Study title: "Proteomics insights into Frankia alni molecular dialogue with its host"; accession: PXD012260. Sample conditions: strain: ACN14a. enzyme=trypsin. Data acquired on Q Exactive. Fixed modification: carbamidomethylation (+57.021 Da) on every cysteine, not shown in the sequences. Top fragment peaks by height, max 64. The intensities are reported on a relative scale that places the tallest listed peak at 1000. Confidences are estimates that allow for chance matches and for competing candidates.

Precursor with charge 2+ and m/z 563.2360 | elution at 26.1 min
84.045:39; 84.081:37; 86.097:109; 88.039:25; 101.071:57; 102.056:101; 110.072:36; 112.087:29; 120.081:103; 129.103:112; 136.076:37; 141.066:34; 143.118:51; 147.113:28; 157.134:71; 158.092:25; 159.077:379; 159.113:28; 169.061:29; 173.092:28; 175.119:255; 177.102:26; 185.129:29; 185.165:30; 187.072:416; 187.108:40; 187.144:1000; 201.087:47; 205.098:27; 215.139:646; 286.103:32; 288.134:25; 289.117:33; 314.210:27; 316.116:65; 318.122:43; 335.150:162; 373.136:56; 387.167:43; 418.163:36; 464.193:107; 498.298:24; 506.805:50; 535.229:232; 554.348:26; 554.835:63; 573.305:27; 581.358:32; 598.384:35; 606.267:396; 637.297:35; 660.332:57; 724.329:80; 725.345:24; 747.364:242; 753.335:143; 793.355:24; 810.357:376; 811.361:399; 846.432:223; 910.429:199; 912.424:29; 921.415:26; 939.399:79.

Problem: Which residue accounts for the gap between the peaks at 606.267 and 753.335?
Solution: Gap 147.068: phenylalanine (F), residue mass 147.068.

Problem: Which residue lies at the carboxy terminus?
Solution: R = arginine.

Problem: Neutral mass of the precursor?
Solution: Neutral mass = 2 × (m/z − 1.00728) = 1124.457 Da.

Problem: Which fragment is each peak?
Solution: 175.12 (y(1)) | 335.15 (y(2)) | 464.19 (y(3)) | 535.23 (y(4)) | 606.27 (y(5)) | 753.34 (y(6)) | 810.36 (y(7)) | 939.40 (y(8)) | 187.07 (b(2)) | 316.12 (b(3)) | 373.14 (b(4)) | 158.09 (y(1)-NH3) | 318.12 (y(2)-NH3) | 169.06 (b(2)-H2O) | 88.04 (a(1)) | 159.08 (a(2)) | 84.05 (imm. E-H2O) | 102.06 (imm. E) | 112.09 (imm. R-NH3) | 120.08 (imm. F)

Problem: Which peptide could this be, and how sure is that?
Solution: DAEGFAAECR - 0.99
Likely co-fragmented peptide: TLVSSSM(ox)IDR, 2+, precursor 562.78. Ions: 215.14 (b(2)) | 314.21 (b(3)) | 637.30 (y(5)) | 724.33 (y(6)) | 811.36 (y(7)) | 910.43 (y(8))